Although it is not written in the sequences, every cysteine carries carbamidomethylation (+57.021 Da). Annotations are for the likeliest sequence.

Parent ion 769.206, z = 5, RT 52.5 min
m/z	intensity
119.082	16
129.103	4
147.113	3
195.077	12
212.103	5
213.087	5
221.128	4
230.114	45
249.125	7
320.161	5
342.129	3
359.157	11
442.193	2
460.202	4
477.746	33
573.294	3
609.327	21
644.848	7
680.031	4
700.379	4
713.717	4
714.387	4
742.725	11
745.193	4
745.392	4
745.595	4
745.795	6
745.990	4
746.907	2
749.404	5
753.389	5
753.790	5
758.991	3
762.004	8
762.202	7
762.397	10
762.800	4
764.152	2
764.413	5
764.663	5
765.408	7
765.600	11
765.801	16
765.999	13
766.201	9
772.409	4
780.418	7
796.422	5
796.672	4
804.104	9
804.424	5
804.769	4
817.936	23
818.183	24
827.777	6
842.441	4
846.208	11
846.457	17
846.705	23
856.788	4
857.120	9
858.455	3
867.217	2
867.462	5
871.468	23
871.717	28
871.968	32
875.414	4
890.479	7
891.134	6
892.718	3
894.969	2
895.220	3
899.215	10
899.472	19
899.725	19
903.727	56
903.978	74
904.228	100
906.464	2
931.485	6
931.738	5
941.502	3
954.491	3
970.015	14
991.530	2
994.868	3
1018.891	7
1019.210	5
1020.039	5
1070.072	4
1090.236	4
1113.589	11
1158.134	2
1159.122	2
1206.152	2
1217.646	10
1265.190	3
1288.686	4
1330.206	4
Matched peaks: 230.114 b2+, 477.746 y8++, 765.801 p-NH3^5 isotope, 970.015 y18++, 765.999 p-NH3^5 2nd isotope, 1113.589 y21++, 359.157 b3+, 742.725 y21+++, 765.600 p-NH3^5, 762.397 y13++, 766.201 p-NH3^5 3rd isotope, 857.120 y25+++ isotope, 804.104 y23+++, 765.408 p-H2O^5, 780.418 y22+++, 890.479 y26+++, 827.777 y24+++, 320.161 internal-ATF, 212.103 b2-H2O+, 213.087 b2-NH3+, 129.103 y1-H2O+, 680.031 y19+++, 713.717 y20+++, 460.202 b4+, 856.788 y25+++, 1070.072 y20++, 1090.236 y32+++, 941.502 y17++, 147.113 y1+, 573.294 b5+, 954.491 y8+, 342.129 b3-NH3+, 994.868 y29+++, 442.193 b4-H2O+
Proposed peptides:
* TQETLSQAGQKTSAALSTVGSAISRKLGDMRNSATFK as its M+1 isotope (confidence 0.90)
Modifications: none
Bonds covered: 18 of 36
From protein: Tumor protein D54 (TPD52L2, O43399)
Protein positions: 129-165
Observed mass: 3840.994 Da (M+1 peak)

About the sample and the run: The analysed material came from Homo sapiens. Proteolysis: trypsin. These are HCD spectra.